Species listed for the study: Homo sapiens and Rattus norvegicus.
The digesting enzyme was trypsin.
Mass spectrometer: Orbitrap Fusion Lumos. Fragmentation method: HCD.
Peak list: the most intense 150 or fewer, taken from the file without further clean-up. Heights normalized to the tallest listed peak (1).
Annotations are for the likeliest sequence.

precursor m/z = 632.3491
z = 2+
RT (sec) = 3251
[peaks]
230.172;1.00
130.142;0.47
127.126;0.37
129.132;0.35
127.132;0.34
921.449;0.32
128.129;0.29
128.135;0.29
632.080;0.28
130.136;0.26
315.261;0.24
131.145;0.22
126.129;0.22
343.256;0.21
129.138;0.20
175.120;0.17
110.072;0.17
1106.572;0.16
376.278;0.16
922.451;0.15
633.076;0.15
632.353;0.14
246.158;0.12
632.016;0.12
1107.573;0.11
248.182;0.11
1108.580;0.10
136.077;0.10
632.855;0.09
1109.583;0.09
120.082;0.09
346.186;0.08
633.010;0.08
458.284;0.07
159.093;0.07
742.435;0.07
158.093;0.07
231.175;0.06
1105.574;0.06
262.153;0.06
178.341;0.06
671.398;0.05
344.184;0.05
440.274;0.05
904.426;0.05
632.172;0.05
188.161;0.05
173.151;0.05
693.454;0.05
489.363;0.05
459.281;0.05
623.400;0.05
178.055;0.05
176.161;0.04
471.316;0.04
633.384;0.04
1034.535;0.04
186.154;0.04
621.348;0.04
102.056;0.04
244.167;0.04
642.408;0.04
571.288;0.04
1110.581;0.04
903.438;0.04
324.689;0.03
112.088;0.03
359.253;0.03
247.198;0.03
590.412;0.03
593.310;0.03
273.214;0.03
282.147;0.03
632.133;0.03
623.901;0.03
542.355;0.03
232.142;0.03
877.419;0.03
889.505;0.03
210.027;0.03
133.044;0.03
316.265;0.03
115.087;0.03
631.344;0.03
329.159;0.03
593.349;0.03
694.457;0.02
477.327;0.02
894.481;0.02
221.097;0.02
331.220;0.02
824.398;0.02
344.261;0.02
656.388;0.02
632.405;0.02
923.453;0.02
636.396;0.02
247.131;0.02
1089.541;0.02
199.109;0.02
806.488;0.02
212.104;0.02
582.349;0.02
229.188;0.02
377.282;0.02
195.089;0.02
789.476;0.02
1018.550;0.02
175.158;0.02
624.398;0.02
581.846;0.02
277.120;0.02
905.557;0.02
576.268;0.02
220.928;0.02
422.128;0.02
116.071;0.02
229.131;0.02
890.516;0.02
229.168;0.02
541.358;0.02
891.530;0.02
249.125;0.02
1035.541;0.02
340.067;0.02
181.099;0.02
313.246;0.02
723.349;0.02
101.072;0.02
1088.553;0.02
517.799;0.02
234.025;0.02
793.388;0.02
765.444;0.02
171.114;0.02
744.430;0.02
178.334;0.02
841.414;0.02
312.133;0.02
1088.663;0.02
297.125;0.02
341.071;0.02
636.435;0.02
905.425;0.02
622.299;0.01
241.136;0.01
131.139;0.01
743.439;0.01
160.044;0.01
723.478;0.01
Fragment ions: 175.12: y(1); 232.14: y(2); 346.19: y(3); 622.30: y(5); 723.35: y(6); 824.40: y(7); 921.45: y(8); 343.26: b(1); 541.36: b(3); 642.41: b(4); 789.48: b(5); 158.09: y(1)-NH3; 329.16: y(3)-NH3; 903.44: y(8)-H2O; 904.43: y(8)-NH3; 315.26: a(1); 632.35: parent²⁺; 576.27: internal PTTFE; 102.06: Imm-E; 112.09: Imm-R-NH3; 120.08: Imm-F; 230.17: tag ion; 126.13: reporter; 127.13: reporter; 127.13: reporter; 128.13: reporter; 128.14: reporter; 129.13: reporter; 129.14: reporter; 130.14: reporter; 130.14: reporter; 131.14: reporter; 131.15: reporter; 231.18: tag ion+i; 316.27: a(1)+i; 344.26: b(1)+i; 632.86: parent²⁺+i; 905.43: y(8)-NH3+i; 922.45: y(8)+i; 923.45: y(8)+2i
Best candidate: (+229.16)-IPTTFENGR
Confidence: 99%
Also possible: none
Modifications: a TMT 6/10/11-plex tag on the N-terminus
Formula: C53[13C]4H91N14[15N]O17
Monoisotopic mass: 1262.6822 Da
Error: +1.2 ppm
Intensity explained: 57%
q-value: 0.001
Protein: Apolipoprotein D (APOD, P05090)
Location: 52-60
Measured neutral mass: 1262.684 Da